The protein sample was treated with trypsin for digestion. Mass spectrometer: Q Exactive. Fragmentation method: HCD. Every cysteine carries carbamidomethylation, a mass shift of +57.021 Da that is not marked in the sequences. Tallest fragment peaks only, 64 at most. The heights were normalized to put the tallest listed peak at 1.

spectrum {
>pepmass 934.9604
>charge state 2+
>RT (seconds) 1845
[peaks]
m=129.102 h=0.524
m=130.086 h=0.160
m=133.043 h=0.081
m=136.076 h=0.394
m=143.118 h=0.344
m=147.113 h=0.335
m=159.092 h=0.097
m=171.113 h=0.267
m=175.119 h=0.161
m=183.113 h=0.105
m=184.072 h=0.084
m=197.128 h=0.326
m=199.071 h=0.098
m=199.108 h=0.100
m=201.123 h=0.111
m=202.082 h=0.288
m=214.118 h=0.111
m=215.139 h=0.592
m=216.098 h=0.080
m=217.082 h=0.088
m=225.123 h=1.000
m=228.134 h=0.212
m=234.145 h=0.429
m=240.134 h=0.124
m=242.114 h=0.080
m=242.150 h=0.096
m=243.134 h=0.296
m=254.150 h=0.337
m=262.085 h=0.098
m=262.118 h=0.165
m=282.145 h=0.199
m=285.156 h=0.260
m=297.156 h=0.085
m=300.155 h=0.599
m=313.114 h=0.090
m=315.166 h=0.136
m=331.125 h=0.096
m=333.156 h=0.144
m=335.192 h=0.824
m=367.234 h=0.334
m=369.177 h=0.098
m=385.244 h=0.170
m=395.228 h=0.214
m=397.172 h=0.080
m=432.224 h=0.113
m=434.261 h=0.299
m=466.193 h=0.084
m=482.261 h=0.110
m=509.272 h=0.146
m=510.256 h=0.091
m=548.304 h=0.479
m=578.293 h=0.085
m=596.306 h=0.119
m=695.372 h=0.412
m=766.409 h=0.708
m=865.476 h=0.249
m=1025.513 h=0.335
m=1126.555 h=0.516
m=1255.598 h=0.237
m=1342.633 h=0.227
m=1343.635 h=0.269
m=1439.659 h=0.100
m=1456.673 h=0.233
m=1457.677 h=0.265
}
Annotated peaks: y1 147.113, y2 234.145, y3 335.192, y4 434.261, y5 548.304, y6 695.372, y7 766.409, y8 865.476, y9 1025.513, y10 1126.555, y11 1255.598, y12 1342.633, y13 1456.673, b2 243.134, b3 300.155, y1-H2O 129.102, y1-NH3 130.086, b2-H2O 225.123, b3-H2O 282.145, b4-H2O 395.228, b5-H2O 509.272, b5-NH3 510.256, b6-H2O 596.306, a2 215.139, int LG-CO 143.118, int LG 171.113, int VT-H2O 183.113, int NS-H2O 184.072, int SE-H2O 199.071, int VT 201.123, int NS 202.082, int NV 214.118, int SE 217.082, int LN 228.134, int TC 262.085, int FN 262.118, int GLN 285.156, int LNS-H2O 297.156, int NSE-H2O 313.114, int LNS 315.166, int NSE 331.125, int AFN 333.156, int VAFN 432.224, imm C(cam) 133.043, y12 isotope 1343.635, y13 isotope 1457.677
Sequence: ELGLNSETCVAFNVTSK - 0.99
Modified residues: only the fixed ones
Monoisotopic mass: 1867.8986 Da
Error: +4.1 ppm
Matched intensity: 82%
Bond coverage: 15 of 16
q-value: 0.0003
Observed mass: 1867.906 Da